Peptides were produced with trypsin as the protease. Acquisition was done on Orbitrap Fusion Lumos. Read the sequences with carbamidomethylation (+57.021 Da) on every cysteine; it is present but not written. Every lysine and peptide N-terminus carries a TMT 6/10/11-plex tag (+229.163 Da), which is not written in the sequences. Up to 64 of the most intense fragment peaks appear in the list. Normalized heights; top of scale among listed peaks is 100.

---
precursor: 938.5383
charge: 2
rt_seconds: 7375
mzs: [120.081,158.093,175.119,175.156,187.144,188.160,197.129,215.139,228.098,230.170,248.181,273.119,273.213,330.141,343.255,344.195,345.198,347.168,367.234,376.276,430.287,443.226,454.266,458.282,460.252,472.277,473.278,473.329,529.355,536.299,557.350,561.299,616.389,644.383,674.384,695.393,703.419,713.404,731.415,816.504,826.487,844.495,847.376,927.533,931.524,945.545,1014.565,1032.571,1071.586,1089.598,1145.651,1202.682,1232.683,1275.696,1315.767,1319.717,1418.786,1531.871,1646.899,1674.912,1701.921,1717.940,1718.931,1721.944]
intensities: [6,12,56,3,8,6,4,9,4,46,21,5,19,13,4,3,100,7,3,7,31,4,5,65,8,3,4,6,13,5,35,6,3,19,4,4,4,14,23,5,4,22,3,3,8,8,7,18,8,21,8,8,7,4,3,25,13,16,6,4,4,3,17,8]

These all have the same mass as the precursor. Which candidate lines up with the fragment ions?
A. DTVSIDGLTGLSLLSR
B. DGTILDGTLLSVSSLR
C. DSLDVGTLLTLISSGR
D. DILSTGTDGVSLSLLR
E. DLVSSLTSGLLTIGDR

Candidate E.

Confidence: 99%
Marked peaks:
158.093  y1-NH3
175.119  y1
187.144  internal LT-CO
197.129  internal LT-H2O
215.139  internal LT
230.170  whole tag
273.119  y2-NH3
330.141  y3-NH3
345.198  b1
347.168  y3
430.287  a2
443.226  y4-NH3
458.282  b2
460.252  y4
529.355  a3
557.350  b3
561.299  y5
616.389  a4
644.383  b4
674.384  y6
703.419  a5
713.404  b5-H2O
731.415  b5
816.504  a6
826.487  b6-H2O
844.495  b6
927.533  b7-H2O
931.524  y9
945.545  b7
1014.565  b8-H2O
1032.571  b8
1071.586  b9-H2O
1089.598  b9
1145.651  y11
1202.682  b10
1232.683  y12
1315.767  b11
1319.717  y13
1418.786  y14
1531.871  y15